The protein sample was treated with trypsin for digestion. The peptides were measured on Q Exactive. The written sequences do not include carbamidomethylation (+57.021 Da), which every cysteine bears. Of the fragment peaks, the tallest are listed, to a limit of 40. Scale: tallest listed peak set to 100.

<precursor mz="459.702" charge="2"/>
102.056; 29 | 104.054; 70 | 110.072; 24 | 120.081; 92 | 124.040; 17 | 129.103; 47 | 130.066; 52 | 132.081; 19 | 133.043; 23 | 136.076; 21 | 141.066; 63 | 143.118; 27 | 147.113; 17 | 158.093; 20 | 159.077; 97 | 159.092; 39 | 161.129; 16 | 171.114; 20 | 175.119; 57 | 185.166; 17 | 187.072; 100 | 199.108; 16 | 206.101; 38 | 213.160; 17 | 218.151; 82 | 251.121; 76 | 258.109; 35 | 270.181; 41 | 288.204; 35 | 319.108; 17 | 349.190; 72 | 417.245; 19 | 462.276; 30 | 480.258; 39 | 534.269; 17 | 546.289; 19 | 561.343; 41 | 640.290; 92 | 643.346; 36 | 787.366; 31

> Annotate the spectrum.
175.119 = y1+ +R | 480.258 = y4+ +ASF | 640.290 = y5+ +C | 787.366 = y6+ +F | 158.093 = y1-NH3+ | 251.121 = a2+ | 319.108 = int CAS | 104.054 = imm. M | 120.081 = imm. F | 133.043 = imm. C(cam)

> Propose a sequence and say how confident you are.
MFCASFR
Confidence: 95%
Competing matches: none found